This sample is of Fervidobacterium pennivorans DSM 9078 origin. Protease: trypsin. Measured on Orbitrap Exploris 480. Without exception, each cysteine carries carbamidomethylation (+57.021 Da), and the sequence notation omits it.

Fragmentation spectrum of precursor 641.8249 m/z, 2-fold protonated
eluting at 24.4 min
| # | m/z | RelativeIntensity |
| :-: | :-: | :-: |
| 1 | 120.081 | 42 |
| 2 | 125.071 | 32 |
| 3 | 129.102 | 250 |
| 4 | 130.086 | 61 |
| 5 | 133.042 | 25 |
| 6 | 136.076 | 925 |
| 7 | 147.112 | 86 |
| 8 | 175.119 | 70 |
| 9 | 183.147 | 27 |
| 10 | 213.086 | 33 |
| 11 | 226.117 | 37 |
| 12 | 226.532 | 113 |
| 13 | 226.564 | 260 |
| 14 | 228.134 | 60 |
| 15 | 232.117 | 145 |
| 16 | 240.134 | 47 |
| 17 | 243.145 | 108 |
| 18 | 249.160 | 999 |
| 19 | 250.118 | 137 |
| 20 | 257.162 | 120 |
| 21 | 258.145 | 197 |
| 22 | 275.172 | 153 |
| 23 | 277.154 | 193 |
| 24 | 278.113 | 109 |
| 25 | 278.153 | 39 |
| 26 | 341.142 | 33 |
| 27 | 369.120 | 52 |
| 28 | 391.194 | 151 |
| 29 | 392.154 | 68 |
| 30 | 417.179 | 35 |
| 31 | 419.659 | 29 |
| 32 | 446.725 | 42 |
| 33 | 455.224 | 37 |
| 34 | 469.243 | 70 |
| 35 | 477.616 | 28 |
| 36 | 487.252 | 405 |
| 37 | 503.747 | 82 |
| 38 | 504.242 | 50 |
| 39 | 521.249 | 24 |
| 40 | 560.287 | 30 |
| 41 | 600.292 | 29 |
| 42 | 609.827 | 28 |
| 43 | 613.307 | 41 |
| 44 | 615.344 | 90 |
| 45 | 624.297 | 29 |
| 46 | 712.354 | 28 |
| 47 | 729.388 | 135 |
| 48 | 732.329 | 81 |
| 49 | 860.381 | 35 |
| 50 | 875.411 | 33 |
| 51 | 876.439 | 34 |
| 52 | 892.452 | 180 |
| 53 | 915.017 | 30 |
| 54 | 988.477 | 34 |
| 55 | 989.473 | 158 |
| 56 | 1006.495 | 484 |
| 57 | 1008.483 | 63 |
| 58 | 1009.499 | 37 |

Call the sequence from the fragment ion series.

At charge 2+, a precursor m/z of 641.8249 gives a neutral mass of 1281.635 Da.

y series from the C-terminal end, starting value H2O + H+ (19.018):
y1 147.112: +128.094 = K
y2 275.172: +128.060 = Q
y4 487.252: +212.080 = a mass that would fit D + P
y5 615.344: +128.092 = K
y6 729.388: +114.044 = N
y7 892.452: +163.064 = Y
y8 1006.495: +114.043 = N
What is left from the last y ion to MH+: 276.15 = a mass that would fit L/I + Y

From a start of one proton (1.007), the b ions read from the N-terminal end:
b2 277.154: +276.147 = a mass that would fit L/I + Y
b3 391.194: +114.040 = N
b ion 1008.483: +617.289 = an open gap
Beyond the last b ion, up to the whole peptide (MH+, less water): 256.15 = a mass that would fit K + Q

These singly charged ions give only part of the sequence: [276.147 Da]NYNK[212.080 Da]QK.

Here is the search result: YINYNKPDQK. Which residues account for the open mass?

YI weighs 276.147, for the gap of 276.147.
PD weighs 212.080, for the gap of 212.080.
Total: 1281.635 Da calculated, 1281.635 Da from the precursor.

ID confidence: 0.99
Peak assignments: 147.112 y1; 275.172 y2; 487.252 y4; 615.344 y5; 729.388 y6; 892.452 y7; 446.725 y7²⁺; 1006.495 y8; 503.747 y8²⁺; 560.287 y9²⁺; 277.154 b2; 391.194 b3; 1008.483 b8; 129.102 y1-H2O; 130.086 y1-NH3; 257.162 y2-H2O; 258.145 y2-NH3; 469.243 y4-H2O; 712.354 y6-NH3; 988.477 y8-H2O; 989.473 y8-NH3; 249.160 a2; 213.086 int PD; 228.134 int IN; 243.145 int NK; 250.118 int NY-CO; 278.113 int NY; 341.142 int PDQ; 392.154 int NYN; 455.224 int NKPD; 136.076 Y immonium